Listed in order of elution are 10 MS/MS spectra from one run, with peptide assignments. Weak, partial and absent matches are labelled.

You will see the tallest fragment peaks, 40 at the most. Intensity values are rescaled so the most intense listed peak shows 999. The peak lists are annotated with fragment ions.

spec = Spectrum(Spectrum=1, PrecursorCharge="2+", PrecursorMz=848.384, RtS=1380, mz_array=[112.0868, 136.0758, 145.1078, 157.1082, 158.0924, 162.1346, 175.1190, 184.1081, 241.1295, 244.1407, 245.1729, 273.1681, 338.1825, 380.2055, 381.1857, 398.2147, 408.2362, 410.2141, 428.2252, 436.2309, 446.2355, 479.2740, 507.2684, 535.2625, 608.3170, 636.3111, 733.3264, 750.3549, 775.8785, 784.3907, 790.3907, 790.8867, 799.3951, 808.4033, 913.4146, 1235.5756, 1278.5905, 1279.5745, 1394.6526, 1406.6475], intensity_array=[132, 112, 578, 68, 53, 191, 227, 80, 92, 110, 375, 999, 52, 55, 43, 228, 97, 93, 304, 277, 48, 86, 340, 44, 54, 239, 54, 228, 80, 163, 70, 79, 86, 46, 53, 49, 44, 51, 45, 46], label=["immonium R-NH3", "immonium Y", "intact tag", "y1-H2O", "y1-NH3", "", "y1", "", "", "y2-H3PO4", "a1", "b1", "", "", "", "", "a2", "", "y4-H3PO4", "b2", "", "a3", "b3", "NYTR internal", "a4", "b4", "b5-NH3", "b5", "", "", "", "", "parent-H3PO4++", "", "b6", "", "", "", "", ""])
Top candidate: [iTRAQ4plex]-QYAENYTRPSS[Phospho]R, probability 0.60; [iTRAQ4plex]-QYAENYT[Phospho]RPSSR, probability 0.25; [iTRAQ4plex]-QYAENYTRPS[Phospho]SR, probability 0.10
Localization is not certain.
Taxon: Homo sapiens

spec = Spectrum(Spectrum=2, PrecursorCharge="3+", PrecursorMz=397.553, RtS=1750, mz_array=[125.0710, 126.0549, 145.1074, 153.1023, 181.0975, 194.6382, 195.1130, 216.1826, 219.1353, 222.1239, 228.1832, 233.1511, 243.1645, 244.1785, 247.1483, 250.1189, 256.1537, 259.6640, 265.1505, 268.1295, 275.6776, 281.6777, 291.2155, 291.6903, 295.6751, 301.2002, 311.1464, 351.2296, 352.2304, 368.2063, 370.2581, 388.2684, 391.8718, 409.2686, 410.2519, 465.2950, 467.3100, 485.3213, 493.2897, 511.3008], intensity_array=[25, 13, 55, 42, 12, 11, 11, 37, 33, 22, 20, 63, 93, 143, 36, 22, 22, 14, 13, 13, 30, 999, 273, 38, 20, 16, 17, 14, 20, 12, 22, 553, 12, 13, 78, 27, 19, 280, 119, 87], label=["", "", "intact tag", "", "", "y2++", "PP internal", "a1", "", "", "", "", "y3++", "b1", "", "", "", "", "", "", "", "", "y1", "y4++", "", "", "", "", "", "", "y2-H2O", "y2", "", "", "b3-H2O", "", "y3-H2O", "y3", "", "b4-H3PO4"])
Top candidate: [iTRAQ4plex]-VPST[Phospho]PPPK[iTRAQ4plex], probability 0.50; [iTRAQ4plex]-VPS[Phospho]TPPPK[iTRAQ4plex], probability 0.50
Localization is not certain.
Taxon: Homo sapiens

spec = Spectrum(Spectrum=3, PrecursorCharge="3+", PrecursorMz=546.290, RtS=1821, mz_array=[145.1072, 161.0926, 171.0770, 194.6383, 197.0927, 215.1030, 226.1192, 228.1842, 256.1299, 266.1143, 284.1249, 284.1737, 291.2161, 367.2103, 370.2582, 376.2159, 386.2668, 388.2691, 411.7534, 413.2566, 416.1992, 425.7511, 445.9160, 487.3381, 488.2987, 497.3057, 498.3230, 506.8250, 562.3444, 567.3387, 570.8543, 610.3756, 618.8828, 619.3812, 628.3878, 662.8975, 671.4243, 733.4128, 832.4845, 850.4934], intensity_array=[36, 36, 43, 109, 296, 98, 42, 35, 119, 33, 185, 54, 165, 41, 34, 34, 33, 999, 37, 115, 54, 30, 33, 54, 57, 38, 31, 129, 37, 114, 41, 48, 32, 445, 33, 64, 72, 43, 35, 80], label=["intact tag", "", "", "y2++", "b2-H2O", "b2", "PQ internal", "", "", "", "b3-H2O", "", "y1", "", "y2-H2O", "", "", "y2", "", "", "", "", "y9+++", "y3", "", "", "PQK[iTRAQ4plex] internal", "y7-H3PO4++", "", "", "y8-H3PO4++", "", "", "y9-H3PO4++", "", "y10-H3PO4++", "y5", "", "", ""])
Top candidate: [Acetyl]-ATSPQK[iTRAQ4plex]S[Phospho]PSVPK[iTRAQ4plex], probability 0.98
Calculated monoisotopic mass: 1635.8477 Da
Bond coverage: 6 of 11
Taxon: Homo sapiens

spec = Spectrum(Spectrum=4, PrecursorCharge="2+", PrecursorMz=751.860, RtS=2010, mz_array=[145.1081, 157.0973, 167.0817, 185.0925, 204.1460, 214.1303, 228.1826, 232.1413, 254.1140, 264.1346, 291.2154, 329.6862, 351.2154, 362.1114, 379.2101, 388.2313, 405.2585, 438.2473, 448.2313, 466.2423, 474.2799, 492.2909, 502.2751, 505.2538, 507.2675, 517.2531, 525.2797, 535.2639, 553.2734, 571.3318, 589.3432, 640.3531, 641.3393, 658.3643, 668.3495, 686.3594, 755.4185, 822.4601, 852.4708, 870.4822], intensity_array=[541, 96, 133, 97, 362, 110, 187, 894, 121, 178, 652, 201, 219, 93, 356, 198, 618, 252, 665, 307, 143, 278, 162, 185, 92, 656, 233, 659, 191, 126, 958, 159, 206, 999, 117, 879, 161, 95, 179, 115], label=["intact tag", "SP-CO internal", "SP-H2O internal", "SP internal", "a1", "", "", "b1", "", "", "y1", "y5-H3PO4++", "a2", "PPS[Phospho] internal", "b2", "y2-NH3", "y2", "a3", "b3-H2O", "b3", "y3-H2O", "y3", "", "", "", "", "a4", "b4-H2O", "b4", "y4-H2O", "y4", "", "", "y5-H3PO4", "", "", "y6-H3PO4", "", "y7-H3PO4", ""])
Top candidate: [iTRAQ4plex]-SFSSPPS[Phospho]PSNK[iTRAQ4plex], probability 0.95
Calculated monoisotopic mass: 1501.7058 Da
Bond coverage: 8 of 10
Taxon: Homo sapiens

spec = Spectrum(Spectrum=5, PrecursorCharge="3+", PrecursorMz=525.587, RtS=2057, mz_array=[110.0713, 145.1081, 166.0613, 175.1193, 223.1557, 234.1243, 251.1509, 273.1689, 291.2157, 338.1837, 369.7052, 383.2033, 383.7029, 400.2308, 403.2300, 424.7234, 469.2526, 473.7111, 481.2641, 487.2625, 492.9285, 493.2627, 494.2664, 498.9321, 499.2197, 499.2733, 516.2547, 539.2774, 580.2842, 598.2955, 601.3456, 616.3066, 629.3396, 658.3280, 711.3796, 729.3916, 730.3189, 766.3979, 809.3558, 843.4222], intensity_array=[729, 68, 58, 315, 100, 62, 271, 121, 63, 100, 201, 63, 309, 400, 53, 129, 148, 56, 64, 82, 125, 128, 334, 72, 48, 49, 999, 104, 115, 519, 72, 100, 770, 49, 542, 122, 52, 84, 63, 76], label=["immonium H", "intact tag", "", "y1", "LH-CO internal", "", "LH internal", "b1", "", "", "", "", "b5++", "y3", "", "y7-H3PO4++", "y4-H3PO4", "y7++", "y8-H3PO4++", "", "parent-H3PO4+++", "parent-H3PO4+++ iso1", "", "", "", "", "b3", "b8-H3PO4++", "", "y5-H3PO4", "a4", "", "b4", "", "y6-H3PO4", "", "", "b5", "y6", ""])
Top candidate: [iTRAQ4plex]-QQDLHLES[Phospho]PQR, probability 0.99
Calculated monoisotopic mass: 1573.7372 Da
Bond coverage: 6 of 10
Taxon: Homo sapiens

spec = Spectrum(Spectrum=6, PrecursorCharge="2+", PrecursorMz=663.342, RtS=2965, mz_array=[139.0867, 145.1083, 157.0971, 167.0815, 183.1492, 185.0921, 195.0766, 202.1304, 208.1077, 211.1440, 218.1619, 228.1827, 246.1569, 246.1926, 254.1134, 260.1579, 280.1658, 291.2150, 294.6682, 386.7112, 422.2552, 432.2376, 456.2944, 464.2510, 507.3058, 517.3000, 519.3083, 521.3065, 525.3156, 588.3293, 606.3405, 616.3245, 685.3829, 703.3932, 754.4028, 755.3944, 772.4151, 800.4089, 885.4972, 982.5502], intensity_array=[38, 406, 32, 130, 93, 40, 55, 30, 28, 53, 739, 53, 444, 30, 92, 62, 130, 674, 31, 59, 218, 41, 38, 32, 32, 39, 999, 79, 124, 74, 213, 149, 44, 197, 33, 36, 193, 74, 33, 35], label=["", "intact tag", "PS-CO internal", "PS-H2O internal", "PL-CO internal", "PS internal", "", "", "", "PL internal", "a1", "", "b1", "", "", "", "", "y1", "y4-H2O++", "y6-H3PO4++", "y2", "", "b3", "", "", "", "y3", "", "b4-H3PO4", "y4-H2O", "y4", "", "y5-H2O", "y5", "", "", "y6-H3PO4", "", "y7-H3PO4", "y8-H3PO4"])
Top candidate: [iTRAQ4plex]-TPLS[Phospho]PSPMK[iTRAQ4plex], probability 0.99
Calculated monoisotopic mass: 1324.6706 Da
Bond coverage: 7 of 8
Taxon: Homo sapiens

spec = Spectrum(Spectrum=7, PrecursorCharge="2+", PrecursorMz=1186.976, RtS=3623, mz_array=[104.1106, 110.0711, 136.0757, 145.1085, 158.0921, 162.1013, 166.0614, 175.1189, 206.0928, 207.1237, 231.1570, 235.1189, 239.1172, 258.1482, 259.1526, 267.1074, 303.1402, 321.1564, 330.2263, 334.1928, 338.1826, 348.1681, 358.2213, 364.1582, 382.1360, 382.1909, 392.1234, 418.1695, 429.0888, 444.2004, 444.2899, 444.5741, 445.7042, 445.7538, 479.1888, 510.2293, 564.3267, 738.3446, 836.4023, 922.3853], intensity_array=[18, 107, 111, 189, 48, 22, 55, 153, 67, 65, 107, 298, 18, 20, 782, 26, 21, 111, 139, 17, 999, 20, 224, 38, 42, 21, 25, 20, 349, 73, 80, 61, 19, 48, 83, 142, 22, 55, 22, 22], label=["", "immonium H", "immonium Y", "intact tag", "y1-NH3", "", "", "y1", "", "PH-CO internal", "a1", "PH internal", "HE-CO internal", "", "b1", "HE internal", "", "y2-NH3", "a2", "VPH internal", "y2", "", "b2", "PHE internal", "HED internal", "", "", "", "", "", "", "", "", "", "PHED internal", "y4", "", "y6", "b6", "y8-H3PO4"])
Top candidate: [iTRAQ4plex]-NVPHEDIC[Carbamidomethyl]EDS[Phospho]DIDGDYR, probability 0.90
Calculated monoisotopic mass: 2371.9386 Da
Bond coverage: 7 of 17
Taxon: Homo sapiens

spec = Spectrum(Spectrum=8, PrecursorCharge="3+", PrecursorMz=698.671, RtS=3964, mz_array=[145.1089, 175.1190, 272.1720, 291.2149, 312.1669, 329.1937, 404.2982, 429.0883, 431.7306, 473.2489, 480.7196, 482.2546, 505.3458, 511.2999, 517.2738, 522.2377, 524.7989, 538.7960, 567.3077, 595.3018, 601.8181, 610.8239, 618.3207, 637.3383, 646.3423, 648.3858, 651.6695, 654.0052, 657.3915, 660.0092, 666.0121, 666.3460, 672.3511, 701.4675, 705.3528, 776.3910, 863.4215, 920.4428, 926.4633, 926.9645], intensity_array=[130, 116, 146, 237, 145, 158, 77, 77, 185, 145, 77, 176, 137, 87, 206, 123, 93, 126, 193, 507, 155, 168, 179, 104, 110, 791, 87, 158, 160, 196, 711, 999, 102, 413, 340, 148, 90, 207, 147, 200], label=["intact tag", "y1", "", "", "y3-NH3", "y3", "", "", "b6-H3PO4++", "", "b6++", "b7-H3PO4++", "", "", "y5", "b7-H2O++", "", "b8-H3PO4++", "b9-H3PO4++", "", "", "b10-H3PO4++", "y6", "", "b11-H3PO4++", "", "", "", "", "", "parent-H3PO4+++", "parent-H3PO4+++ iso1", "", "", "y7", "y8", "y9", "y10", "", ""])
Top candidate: [iTRAQ4plex]-S[Phospho]YSRLETLGSASTSTPGR, probability 0.65; [iTRAQ4plex]-SYS[Phospho]RLETLGSASTSTPGR, probability 0.30
Localization is not certain.
Taxon: Homo sapiens

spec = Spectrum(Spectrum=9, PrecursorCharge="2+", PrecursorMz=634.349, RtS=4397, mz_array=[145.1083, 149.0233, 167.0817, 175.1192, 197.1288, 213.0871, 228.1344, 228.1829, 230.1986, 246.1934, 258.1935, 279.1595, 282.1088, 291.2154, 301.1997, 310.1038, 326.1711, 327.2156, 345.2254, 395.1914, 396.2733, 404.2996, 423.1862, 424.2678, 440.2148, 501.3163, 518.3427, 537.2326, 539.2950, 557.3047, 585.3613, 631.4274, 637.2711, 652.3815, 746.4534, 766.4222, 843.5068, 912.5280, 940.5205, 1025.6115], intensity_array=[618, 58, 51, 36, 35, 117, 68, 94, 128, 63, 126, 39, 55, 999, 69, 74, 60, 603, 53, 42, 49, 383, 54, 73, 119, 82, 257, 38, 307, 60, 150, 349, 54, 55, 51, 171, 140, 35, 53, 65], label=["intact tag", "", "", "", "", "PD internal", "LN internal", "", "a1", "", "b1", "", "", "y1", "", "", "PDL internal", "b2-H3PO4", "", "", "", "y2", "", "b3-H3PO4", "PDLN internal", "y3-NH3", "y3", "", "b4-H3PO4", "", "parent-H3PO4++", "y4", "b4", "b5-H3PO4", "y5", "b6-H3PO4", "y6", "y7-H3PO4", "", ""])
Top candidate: [iTRAQ4plex]-IS[Phospho]PDLNIK[iTRAQ4plex], probability 0.99
Calculated monoisotopic mass: 1266.6828 Da
Bond coverage: 7 of 7
Taxon: Homo sapiens

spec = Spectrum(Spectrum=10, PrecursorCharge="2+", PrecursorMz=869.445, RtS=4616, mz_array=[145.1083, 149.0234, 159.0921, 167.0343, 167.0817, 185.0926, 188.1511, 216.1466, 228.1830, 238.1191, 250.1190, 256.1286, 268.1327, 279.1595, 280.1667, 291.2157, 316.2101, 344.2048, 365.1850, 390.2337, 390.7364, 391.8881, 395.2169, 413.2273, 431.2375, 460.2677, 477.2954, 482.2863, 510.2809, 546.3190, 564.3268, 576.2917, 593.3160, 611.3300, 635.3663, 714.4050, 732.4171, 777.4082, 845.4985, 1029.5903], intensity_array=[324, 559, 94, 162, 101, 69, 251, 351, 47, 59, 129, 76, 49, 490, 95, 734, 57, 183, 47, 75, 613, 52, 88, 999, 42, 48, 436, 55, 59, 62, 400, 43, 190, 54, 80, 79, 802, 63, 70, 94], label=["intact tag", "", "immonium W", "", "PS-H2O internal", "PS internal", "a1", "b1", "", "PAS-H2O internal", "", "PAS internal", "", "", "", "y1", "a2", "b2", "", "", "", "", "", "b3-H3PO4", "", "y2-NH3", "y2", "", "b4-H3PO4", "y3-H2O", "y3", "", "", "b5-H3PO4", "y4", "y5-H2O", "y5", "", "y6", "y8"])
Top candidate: [iTRAQ4plex]-AQS[Phospho]PTPSLPASWK[iTRAQ4plex], probability 0.60; [iTRAQ4plex]-AQSPT[Phospho]PSLPASWK[iTRAQ4plex], probability 0.40
Localization is not certain.
Taxon: Homo sapiens

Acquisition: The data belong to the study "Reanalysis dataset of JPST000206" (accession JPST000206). The sample was taken from Homo sapiens. Quantitative phosphoproteomics comparing a metastatic clone of the colorectal cancer cell line HCT116 with its non-metastatic parent clone. Protease used: trypsin. Note that the instrument was LTQ Orbitrap Velos.